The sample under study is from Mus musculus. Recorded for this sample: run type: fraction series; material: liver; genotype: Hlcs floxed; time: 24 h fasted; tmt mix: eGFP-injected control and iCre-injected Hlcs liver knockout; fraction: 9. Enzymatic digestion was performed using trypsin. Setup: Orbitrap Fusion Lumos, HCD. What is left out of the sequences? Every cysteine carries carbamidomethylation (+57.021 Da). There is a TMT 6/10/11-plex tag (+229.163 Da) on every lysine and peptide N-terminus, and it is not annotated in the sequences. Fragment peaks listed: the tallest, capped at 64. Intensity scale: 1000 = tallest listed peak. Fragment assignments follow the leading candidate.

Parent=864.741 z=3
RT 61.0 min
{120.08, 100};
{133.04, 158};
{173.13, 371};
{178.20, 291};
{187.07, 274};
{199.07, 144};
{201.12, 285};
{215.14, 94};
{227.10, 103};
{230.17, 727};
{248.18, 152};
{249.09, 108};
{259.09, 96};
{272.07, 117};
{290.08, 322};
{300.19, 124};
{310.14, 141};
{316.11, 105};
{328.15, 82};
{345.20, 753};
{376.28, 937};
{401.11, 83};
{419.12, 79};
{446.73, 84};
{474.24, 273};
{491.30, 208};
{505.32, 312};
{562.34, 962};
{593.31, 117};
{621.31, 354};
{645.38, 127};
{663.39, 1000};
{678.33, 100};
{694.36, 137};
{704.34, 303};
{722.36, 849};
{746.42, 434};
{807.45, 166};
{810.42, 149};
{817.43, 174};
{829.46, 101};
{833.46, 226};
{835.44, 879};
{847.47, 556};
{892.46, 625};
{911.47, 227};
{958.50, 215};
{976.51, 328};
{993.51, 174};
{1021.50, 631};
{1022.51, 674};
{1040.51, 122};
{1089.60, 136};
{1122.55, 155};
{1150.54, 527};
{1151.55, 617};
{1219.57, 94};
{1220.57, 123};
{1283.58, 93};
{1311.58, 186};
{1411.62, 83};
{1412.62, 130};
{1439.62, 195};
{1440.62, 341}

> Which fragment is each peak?
- y1 +K, 376.28
- y2 +E, 505.32
- y3 +G, 562.34
- y4 +T, 663.39
- y5 +M[+15.9949], 810.42
- y6 +T, 911.47
- y7 +E, 1040.51
- b1 +N[+0.9840], 345.20
- b2 +E, 474.24
- b3 +F, 621.31
- b4 +T, 722.36
- b5 +L, 835.44
- b6 +G, 892.46
- b7 +E, 1021.50
- b8 +E, 1150.54
- b10 +CE, 1439.62
- y4-H2O, 645.38
- y5-CH4SO, 746.42
- y6-CH4SO, 847.47
- y7-CH4SO, 976.51
- y7-H2O, 1022.51
- y8-CH4SO, 1089.60
- b4-H2O, 704.34
- b5-H2O, 817.43
- a3, 593.31
- a4, 694.36
- a5, 807.45
- a7, 993.51
- a8, 1122.55
- a10, 1411.62
- int(GE), 187.07
- int(TL), 215.14
- int(TM[+15.9949]), 249.09
- int(EE), 259.09
- int(EC-H2O), 272.07
- int(EC), 290.08
- int(GEE), 316.11
- int(EEC-H2O), 401.11
- int(EEC), 419.12
- imm. F, 120.08
- imm. C(cam), 133.04
- intact tag, 230.17
- b8 13C, 1151.55
- a10 13C, 1412.62

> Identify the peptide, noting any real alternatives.
N[+0.9840]EFTLGEECELETM[+15.9949]TGEK
Confidence in the match: secure, 99%
Other possibilities: n/a

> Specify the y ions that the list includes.
y1, y2, y3, y4, y5, y6 and y7.

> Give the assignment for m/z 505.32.
The ion y2 accounts for m/z 505.32: the last 2 residues (EK), charge 1+.

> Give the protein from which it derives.
Fatty acid-binding protein, liver (Fabp1, P12710), residues 61 to 78.

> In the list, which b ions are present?
b1, b2, b3, b4, b5, b6, b7, b8 and b10.